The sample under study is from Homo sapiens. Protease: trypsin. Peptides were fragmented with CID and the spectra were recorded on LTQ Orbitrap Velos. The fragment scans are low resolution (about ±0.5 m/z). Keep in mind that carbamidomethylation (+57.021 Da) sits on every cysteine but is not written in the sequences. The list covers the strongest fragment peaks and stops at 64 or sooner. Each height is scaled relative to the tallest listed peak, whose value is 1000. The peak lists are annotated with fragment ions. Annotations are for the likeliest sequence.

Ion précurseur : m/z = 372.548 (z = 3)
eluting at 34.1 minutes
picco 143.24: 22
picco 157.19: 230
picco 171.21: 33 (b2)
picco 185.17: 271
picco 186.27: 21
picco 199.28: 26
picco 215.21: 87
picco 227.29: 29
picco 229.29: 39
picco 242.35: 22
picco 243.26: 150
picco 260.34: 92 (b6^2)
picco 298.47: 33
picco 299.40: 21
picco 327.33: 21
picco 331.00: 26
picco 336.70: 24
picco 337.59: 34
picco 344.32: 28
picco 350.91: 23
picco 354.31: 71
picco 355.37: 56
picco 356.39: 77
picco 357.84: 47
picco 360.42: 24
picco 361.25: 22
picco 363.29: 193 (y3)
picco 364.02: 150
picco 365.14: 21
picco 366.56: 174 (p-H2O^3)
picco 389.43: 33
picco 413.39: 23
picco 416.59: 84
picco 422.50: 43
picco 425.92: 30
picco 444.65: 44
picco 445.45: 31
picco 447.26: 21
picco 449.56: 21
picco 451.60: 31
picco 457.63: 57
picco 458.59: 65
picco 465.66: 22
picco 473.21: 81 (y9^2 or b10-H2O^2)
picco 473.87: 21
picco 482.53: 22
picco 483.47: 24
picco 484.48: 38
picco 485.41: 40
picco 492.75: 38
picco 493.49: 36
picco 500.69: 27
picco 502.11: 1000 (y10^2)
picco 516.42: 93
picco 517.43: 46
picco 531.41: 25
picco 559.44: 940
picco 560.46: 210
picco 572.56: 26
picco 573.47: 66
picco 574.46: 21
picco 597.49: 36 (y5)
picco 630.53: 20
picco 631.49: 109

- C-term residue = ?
  Lysine, symbol K.

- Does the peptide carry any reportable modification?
  Yes, the following: a heavy SILAC label on K11.

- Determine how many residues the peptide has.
  Peptide length = 11 residues.

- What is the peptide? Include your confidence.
    LGGHGPSFPLK(+6): confident, 99%

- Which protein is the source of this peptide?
  X-ray repair cross-complementing protein 5 (XRCC5, P13010), residues 185 to 195.

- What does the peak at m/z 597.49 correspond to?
  m/z 597.49 is labelled y5, which refers to the last 5 residues (SFPLK), charge 1+.

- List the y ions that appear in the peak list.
  y3, y5 and y10.

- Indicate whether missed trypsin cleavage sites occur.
  Zero.